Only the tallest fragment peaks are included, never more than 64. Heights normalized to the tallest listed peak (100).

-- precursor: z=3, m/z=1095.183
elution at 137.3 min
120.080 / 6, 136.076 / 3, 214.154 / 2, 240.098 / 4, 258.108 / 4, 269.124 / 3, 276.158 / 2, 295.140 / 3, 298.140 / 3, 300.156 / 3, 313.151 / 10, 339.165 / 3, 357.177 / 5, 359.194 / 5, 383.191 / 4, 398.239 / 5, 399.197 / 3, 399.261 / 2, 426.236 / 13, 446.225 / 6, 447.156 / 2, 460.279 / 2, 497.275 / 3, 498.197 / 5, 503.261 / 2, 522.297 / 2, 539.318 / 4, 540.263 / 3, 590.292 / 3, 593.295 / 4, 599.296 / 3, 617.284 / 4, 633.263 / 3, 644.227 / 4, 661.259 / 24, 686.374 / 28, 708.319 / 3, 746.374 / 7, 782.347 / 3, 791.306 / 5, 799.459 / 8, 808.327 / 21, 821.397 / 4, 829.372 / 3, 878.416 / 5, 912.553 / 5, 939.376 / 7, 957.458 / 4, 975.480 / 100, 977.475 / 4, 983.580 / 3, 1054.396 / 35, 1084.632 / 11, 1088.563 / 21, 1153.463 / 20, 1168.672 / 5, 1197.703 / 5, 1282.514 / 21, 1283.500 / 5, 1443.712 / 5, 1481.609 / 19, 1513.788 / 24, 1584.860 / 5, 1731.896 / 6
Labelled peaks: 359.194 is y(3) +PDK; 446.225 is y(4) +S; 593.295 is y(5) +F; 708.319 is y(6) +D; 821.397 is y(7) +L; 878.416 is y(8) +G; 975.480 is y(9) +P; 1088.563 is y(10) +I; 1513.788 is y(14); 1731.896 is y(16) +FA; 269.124 is b(2) +[+57.0215]-NP; 498.197 is b(4) +DN; 661.259 is b(5) +Y; 808.327 is b(6) +F; 939.376 is b(7) +M; 1054.396 is b(8) +D; 1153.463 is b(9) +V; 1282.514 is b(10) +E; 1481.609 is b(12) +QA; 957.458 is y(9)-H2O; 644.227 is b(5)-NH3; 791.306 is b(6)-NH3; 633.263 is a(5); 240.098 is int EQ-H2O; 258.108 is int EQ; 295.140 is int PTN-H2O; 313.151 is int PTN; 339.165 is int VEQ-H2O; 357.177 is int VEQ; 383.191 is int PGLD; 426.236 is int PTNI; 539.318 is int PTNII; 120.080 is F immonium; 136.076 is Y immonium
Possible sequences:
- [+57.0215]-NPDNYFMDVEQAAFAPTNIIPGLDFSPDK | moderate

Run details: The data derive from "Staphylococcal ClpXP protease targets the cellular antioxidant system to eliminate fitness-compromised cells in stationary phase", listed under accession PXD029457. The sample is from Staphylococcus aureus. Protease for the digest: trypsin. Run on Orbitrap Fusion Lumos.